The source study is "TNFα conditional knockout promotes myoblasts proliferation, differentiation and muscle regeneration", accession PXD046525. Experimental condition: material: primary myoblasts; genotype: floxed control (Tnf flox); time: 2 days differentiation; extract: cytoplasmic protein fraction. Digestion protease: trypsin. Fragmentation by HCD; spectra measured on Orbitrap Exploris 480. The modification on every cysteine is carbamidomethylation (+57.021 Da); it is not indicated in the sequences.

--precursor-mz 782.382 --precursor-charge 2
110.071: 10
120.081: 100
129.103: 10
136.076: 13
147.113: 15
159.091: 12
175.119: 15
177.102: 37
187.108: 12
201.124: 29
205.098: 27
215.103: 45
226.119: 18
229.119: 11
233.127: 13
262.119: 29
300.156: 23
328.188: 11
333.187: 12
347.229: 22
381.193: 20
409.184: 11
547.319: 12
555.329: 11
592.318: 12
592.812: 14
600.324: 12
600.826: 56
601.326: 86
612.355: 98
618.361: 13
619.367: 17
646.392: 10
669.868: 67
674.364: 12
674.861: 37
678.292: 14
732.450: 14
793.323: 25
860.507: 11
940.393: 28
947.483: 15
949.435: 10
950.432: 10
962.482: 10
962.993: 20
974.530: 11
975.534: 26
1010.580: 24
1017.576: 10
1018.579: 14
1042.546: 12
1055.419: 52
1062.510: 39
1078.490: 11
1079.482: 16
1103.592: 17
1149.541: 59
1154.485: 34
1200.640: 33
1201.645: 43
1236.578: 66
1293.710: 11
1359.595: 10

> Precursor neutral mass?
The calculation (m/z − 1.00728) × 2 returns 1562.749 Da.

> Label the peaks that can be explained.
1236.58 [y11]; 1149.54 [y10]; 215.10 [b2]; 1062.51 [y9]; 347.23 [y3]; 947.48 [y8]; 147.11 [y1]; 187.11 [a2]; 159.09 [W immonium]; 328.19 [b3]; 129.10 [y1-H2O]; 646.39 [y5]

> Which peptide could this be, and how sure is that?
VDISSN(deam)GEDWISLK (99%)